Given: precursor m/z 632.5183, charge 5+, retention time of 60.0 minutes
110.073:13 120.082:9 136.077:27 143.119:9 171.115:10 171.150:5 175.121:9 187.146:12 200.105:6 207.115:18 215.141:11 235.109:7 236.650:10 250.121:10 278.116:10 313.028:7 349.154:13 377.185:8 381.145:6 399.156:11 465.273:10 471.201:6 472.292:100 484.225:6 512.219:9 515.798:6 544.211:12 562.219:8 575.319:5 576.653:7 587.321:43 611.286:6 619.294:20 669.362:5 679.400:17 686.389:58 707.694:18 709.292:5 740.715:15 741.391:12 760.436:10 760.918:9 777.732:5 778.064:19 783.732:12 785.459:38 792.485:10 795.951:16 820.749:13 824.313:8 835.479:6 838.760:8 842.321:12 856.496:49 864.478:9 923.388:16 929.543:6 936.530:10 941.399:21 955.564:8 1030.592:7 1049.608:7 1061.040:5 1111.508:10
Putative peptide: AYNYVAQEVDDYHAFQTLTHIYNKVR, near certain
Monoisotopic mass: 3157.5257 Da; Error: +9.3 ppm; Share of listed intensity explained: 31%; Taxon: Homo sapiens
Explained peaks: 136.077: Imm-Y | 207.115: a2 | 707.694: y17^3 | 679.400: y5 | 795.951: y13^2 | 740.715: y18^3 | 110.073: Imm-H | 349.154: b3 | 783.732: y19^3 | 760.436: y12^2 | 465.273: y7^2 | 792.485: y6 | 175.121: y1 | 864.478: y14^2 | 120.082: Imm-F | 512.219: b4 | 377.185: internal NYV | 235.109: b2 | 576.653: y14^3 | 1030.592: y8 | 515.798: y8^2 | 611.286: b5 | 484.225: a4 | 929.543: y7 | 1061.040: y17^2 | 669.362: y16^3

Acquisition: organism=Homo sapiens. Peptides were generated by digestion with trypsin. For these spectra the fragmentation method was HCD.